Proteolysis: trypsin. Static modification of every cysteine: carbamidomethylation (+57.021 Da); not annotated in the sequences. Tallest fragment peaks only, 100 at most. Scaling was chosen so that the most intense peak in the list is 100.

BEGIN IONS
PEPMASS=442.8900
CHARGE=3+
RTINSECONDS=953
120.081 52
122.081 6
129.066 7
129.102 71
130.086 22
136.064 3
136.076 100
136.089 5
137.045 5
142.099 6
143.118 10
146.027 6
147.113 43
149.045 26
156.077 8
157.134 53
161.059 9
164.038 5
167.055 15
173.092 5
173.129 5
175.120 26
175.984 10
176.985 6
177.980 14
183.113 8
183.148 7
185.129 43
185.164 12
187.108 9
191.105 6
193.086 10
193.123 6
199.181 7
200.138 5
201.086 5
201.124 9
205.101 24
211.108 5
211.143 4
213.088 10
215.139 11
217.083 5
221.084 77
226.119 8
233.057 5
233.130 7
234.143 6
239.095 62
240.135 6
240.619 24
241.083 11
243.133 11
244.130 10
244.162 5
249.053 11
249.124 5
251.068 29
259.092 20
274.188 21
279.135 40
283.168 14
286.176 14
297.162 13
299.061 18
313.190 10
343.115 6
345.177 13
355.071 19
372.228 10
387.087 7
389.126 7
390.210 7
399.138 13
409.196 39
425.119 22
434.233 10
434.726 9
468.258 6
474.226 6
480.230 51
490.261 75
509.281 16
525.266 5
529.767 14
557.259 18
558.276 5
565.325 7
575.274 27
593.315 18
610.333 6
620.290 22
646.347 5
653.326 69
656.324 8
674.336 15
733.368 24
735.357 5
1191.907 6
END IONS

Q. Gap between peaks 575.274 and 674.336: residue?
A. The residue matching the gap of 99.062 is valine (V), residue mass 99.068.

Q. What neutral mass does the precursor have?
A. 1325.648 Da, i.e. (m/z − 1.00728) × 3.

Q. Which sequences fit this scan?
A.
1. KDTETVYSEVR | secure

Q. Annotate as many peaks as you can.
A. Y immonium at 136.08, y4 at 490.26, y5 at 653.33, b5-18^2 at 279.14, b5 at 575.27, y1 at 175.12, y2 at 274.19, b5-18 at 557.26, b6 at 674.34, b3 at 345.18, b2 at 244.13, b6-18 at 656.32, b2-18 at 226.12, b3^2 at 173.09
Looks chimeric with: RDHALLEEQSK/3 at m/z 442.57, with y1 at 147.11, b3 at 409.20, b4 at 480.23, b5 at 593.32, y5 at 620.29